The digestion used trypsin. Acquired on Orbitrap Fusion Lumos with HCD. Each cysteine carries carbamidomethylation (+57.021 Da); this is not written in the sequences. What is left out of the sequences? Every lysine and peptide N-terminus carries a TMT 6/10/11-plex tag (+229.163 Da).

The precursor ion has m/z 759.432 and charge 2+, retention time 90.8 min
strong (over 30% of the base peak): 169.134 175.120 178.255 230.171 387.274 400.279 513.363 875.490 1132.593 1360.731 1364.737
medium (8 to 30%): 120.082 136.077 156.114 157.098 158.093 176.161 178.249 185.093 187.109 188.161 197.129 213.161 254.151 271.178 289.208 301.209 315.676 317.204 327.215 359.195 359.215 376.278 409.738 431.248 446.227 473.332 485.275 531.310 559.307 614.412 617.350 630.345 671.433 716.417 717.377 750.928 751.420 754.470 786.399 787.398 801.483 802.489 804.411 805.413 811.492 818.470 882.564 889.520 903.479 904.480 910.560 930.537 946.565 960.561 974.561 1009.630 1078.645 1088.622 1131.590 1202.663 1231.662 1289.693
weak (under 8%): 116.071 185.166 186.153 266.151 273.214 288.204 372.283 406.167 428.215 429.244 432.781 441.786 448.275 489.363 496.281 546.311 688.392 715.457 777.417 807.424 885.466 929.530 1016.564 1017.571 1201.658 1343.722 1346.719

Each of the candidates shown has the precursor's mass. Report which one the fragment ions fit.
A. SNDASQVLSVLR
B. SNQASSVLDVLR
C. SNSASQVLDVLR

Answer: B

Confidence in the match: 0.99
Assigned peaks:
ion	m/z
y1-NH3	158.09
y1	175.12
intact tag	230.17
y2-NH3	271.18
y2	288.20
a1	289.21
b1	317.20
y3	387.27
b2	431.25
y4-NH3	485.28
a3	531.31
b3	559.31
b4	630.35
b5	717.38
b6-H2O	786.40
y7	801.48
b6	804.41
b7-H2O	885.47
b7	903.48
b8	1016.56
b8 isotope	1017.57
b9	1131.59
y11	1201.66